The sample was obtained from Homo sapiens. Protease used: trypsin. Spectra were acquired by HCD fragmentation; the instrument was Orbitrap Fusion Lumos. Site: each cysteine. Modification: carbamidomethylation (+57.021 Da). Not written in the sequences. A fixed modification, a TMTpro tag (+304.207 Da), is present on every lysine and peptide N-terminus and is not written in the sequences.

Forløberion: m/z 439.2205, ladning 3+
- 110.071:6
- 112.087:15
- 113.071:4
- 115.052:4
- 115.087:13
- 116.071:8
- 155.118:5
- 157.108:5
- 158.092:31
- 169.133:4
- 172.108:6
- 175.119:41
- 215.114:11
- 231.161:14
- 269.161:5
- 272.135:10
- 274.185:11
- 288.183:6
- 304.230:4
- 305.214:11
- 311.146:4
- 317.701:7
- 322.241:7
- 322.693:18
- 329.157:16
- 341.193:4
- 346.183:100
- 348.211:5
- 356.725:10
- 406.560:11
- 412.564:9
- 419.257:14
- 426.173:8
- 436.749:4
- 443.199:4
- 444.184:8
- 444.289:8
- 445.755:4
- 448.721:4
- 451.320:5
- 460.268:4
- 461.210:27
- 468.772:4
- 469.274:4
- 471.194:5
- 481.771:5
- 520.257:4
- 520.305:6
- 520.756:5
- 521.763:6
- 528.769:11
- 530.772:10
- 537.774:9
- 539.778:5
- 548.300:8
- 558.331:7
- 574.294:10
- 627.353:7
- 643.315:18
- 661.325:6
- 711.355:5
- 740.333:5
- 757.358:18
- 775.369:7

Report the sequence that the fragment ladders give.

The precursor has m/z 439.2205 and charge 3+, which gives a neutral mass of 1314.640 Da.

Stepping through the y ions from the C-terminus, beginning from water plus a proton (19.018):
y1 175.119: +156.101 = R
y? 346.183: +171.064 = tentatively G + N, order unknown
y? 461.210: +115.027 = D
y? 574.294: +113.084 = L/I
Difference between MH+ and the last y ion: 741.35 = a stretch of undetermined residues

What the steps support is [gap 741.35]LD[gap 171.064]R; they leave the rest open. I and L are not distinguished.

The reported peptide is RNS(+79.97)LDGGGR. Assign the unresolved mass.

Gap 741.35 -> (+304.21)-RNS(+79.97) (741.350)
Gap 171.064 -> GGG (171.064)
Peptide mass: 1314.637 Da (calculated).

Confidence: 99%
Labelled peaks: 112.087 is imm. R-NH3, 157.108 is y(1)-H2O, 158.092 is y(1)-NH3, 175.119 is y(1), 215.114 is y(2)-NH3, 231.161 is b(1)++, 272.135 is y(3)-NH3, 288.183 is b(2)++, 305.214 is tag ion, 322.693 is b(3)-H3PO4++, 329.157 is y(4)-NH3, 346.183 is y(4), 406.560 is prec-H3PO4+++, 436.749 is b(5)-H3PO4++, 443.199 is y(5)-H2O, 444.184 is y(5)-NH3, 461.210 is y(5), 558.331 is b(2)-NH3, 574.294 is y(6), 643.315 is y(7)-H3PO4, 757.358 is y(8)-H3PO4